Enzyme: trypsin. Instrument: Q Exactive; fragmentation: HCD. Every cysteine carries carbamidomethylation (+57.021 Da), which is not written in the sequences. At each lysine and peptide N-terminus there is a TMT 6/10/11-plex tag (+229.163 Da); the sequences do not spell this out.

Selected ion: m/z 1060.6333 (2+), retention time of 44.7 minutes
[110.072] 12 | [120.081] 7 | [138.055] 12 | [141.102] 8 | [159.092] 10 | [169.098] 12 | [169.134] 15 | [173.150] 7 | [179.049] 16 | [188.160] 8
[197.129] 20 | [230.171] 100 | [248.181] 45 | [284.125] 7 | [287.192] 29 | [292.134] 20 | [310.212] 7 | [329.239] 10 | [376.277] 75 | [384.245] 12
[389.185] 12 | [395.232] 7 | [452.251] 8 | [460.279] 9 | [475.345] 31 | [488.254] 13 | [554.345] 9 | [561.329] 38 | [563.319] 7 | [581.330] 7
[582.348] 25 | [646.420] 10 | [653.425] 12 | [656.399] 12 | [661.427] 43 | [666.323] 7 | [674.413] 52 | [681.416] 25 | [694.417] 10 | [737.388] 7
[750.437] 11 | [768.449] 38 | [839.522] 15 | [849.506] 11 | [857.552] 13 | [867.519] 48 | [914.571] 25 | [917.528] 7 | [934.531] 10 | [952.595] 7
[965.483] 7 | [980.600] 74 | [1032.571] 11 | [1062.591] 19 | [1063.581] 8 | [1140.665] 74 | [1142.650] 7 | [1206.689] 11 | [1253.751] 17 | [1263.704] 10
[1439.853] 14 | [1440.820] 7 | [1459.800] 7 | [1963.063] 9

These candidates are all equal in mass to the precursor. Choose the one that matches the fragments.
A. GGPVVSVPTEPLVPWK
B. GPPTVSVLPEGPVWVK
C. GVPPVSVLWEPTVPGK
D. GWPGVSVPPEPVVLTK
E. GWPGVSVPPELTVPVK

Which one? B, GPPTVSVLPEGPVWVK. b and y ion matches: 3 for A, 16 for B, 4 for C, 3 for D and 4 for E.

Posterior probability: 0.99
Matched peaks:
  230.171 tag ion
  376.277 y1
  1140.665 y8
  980.600 b8
  867.519 b7
  661.427 y3
  768.449 b6
  475.345 y2
  287.192 b1
  914.571 y6
  681.416 b5
  582.348 b4
  197.129 internal-PV
  1253.751 y9
  169.134 internal-PV-CO
  839.522 a7
  1439.853 y11
  857.552 y5
  653.425 a5
  384.245 b2
  750.437 b6-H2O
  849.506 b7-H2O
  1206.689 b10
  159.092 imm. W
  284.125 internal-PEG
  581.330 internal-PPTVSV
  310.212 internal-VLP
  666.323 internal-PEGPVW
  395.232 internal-PPTV